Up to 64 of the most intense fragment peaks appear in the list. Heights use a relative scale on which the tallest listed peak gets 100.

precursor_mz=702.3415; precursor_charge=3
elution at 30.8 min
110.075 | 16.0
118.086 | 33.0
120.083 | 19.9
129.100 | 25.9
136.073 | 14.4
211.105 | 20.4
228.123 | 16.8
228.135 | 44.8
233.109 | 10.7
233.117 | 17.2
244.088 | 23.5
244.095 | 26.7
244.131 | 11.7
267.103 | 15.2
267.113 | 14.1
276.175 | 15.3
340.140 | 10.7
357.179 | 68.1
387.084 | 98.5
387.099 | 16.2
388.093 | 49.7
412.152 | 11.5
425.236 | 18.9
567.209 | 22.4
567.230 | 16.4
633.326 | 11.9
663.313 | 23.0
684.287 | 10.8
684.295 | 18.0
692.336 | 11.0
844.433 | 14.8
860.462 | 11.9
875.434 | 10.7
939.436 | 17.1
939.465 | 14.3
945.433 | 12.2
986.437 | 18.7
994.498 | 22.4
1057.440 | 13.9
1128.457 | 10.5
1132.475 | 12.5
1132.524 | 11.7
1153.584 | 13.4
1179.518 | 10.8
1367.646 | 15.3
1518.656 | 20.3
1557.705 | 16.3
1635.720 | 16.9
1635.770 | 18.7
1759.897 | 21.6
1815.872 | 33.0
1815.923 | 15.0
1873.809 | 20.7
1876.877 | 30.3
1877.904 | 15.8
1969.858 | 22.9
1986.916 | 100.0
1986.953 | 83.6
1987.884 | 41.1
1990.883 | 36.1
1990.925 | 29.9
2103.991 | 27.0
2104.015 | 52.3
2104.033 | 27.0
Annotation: y1 at 118.09 | y2 at 233.12 | y6 at 684.30 | y10 at 1132.48 | y14 at 1635.77 | y16 at 1877.90 | y16(2+) at 939.44 | b2 at 228.14 | b3 at 357.18 | b7 at 860.46 | b14(2+) at 844.43 | b15 at 1815.87 | b17 at 1987.88 | b17(2+) at 994.50 | y9-H2O at 1057.44 | b2-NH3 at 211.11 | b3-NH3 at 340.14 | b17-H2O at 1969.86 | imm. F at 120.08
Assignment: INEIFKDLGMM[Oxidation]IHEQGDV [0.55] / INEIFKDLGM[Oxidation]MIHEQGDV [0.40]
Protein's organism: Homo sapiens

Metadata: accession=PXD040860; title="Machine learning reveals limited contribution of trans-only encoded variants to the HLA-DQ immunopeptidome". Organism(s): Homo sapiens. Sample details: run type: fraction series; strain: IHW09013; material: HLA-homozygous B lymphoblastoid cells; medium: RPMI with 15% fetal bovine serum and sodium pyruvate; extract: HLA-DQ-bound peptides (SPVL3 antibody affinity eluate); fraction: RP-HPLC fraction 27. Digestion enzyme: none used. The instrument was TripleTOF 5600.